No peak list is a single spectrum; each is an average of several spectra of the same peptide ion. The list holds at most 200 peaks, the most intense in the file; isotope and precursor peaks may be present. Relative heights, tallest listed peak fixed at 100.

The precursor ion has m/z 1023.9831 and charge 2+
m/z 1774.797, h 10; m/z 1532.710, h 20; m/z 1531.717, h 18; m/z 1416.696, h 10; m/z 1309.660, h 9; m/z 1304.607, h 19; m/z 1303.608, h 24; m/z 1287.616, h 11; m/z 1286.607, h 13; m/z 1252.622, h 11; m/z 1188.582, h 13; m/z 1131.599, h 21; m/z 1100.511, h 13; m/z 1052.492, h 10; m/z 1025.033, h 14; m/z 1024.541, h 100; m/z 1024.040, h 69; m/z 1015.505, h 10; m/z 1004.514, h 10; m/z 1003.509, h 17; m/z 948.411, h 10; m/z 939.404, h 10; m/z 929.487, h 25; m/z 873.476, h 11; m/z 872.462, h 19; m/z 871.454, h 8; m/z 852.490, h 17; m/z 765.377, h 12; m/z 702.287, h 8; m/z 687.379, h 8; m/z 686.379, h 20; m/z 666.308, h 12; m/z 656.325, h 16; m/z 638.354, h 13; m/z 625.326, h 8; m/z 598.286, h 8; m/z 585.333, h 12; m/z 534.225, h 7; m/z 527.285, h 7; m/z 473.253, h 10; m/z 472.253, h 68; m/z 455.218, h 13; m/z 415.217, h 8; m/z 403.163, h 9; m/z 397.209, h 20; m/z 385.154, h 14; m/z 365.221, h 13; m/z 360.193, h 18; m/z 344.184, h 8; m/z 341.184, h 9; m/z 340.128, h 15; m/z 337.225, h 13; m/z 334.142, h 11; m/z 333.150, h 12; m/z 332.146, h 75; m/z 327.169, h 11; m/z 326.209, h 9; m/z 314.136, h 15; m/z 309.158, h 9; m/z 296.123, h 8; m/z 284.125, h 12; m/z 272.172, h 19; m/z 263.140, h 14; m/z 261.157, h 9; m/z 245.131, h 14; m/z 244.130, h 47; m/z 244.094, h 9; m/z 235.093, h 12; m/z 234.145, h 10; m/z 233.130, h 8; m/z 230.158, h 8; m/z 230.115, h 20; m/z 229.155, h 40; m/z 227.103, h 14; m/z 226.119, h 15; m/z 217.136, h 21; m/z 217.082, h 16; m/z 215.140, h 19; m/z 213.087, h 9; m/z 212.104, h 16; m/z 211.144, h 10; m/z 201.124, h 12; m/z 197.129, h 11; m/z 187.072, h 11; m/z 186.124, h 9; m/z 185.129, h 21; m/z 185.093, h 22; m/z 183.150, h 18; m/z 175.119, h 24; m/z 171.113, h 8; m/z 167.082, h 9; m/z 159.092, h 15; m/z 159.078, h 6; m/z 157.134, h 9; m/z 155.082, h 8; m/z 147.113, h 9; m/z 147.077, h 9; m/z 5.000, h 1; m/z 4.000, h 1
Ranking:
1. WSEIDIDNAMWTIPAER (prob. 99%)
Modifications: none | Formula: C91H135N23O29S | Cleavages seen: 11 of 16
Peak identities: 159.092 -> immonium W, 175.119 -> y1, 385.154 -> b3-H2O, 403.163 -> b3, 455.218 -> y4-NH3, 472.253 -> y4, 473.253 -> y4 isotope, 585.333 -> y5, 686.379 -> y6, 687.379 -> y6 isotope, 872.462 -> y7, 873.476 -> y7 isotope, 1003.509 -> y8, 1004.514 -> y8 isotope, 1188.582 -> y10, 1303.608 -> y11, 1304.607 -> y11 isotope, 1416.696 -> y12, 1531.717 -> y13, 1532.710 -> y13 isotope

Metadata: Organism(s): Escherichia coli. Precursors were fragmented using HCD.